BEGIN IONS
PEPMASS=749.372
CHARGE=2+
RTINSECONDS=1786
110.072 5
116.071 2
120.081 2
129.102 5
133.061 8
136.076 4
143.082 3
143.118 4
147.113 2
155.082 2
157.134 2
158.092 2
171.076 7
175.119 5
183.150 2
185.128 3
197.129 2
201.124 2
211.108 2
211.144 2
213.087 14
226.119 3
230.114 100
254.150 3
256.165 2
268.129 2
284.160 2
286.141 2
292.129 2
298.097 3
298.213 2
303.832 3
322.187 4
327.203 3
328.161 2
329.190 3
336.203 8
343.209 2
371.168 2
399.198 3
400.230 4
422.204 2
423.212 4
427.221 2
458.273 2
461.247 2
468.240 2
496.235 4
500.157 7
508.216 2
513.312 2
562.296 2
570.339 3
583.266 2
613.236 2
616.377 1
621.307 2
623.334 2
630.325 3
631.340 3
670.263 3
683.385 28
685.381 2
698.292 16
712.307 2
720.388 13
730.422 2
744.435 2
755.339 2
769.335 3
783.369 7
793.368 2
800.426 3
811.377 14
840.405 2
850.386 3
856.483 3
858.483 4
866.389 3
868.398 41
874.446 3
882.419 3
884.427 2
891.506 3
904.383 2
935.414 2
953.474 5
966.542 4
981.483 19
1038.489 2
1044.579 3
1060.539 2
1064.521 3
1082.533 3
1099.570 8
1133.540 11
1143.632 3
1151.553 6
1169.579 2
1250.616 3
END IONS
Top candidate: VVHC(cam)SDLGLTSVPN - near certain, 99%
PTMs: carbamidomethylation on C4; Chemical formula: C63H104N18O22S; Theoretical neutral mass: 1496.7293 Da; Explained intensity: 51%; Bond coverage: 10 of 13; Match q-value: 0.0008; Source protein: Asporin (Aspn, Q99MQ4); Residues: 78-91; Observed mass: 1496.729 Da; Order taken from the database: V1-H3, S11-V12
Peak labels: imm H = 110.072, y1 = 133.061, VP internal = 197.129, y2-NH3 = 213.087, y2 = 230.114, SVP internal = 284.160, DLG internal = 286.141, HC(cam) internal = 298.097, b3 = 336.203, a4 = 468.240, b4 = 496.235, HC(cam)SD internal = 500.157, b5 = 583.266, b6 = 698.292, b7-H2O = 793.368, b7 = 811.377, a8 = 840.405, b8-H2O = 850.386, b8 = 868.398, b9 = 981.483, b10-H2O = 1064.521, b10 = 1082.533, b11-H2O = 1151.553, b12-H2O = 1250.616

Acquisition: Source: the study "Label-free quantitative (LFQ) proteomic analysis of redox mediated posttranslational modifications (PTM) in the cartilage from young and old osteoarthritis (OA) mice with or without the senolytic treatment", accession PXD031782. Species: Mus musculus. Conditions of this sample: strain: C57BL/6; material: knee joint cartilage; health: osteoarthritis (anterior cruciate ligament transection). Proteins were proteolysed with trypsin. Acquisition instrument: Q Exactive HF.